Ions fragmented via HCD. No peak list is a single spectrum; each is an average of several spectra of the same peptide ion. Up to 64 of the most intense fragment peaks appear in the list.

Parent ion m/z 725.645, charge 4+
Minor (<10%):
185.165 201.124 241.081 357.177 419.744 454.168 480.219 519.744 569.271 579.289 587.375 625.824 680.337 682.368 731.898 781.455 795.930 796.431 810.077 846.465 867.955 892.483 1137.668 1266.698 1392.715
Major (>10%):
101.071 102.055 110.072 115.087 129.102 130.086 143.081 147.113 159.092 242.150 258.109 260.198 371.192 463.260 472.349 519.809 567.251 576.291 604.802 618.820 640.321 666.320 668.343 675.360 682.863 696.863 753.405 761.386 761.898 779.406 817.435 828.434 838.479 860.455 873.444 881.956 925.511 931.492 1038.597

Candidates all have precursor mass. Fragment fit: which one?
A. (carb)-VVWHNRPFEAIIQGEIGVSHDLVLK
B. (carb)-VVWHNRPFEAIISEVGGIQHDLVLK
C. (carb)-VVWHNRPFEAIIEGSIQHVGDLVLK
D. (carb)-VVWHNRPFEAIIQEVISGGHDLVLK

Candidate D.

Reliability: confident
Annotation:
- b11++, 696.863
- y9, 925.511
- b14++, 881.956
- b10++, 640.321
- b12++, 753.405
- y10, 1038.597
- b13++, 817.435
- y8, 838.479
- y9++, 463.260
- imm(W), 159.092
- b1, 143.081
- y1, 147.113
- b2, 242.150
- a1, 115.087
- int. QE, 258.109
- y1-NH3, 130.086
- y2, 260.198
- y1-H2O, 129.102
- imm(E), 102.055
- imm(Q), 101.071
- b15++, 931.492
- imm(H), 110.072
- b9++, 604.802
- int. IQE, 371.192
- y4, 472.349
- b14-NH3++, 873.444
- y7, 781.455
- y8++, 419.744
- b21+++, 810.077
- y11, 1137.668
- b11, 1392.715
- int. IS, 201.124
- y5, 587.375
- int. QEV, 357.177
- y12, 1266.698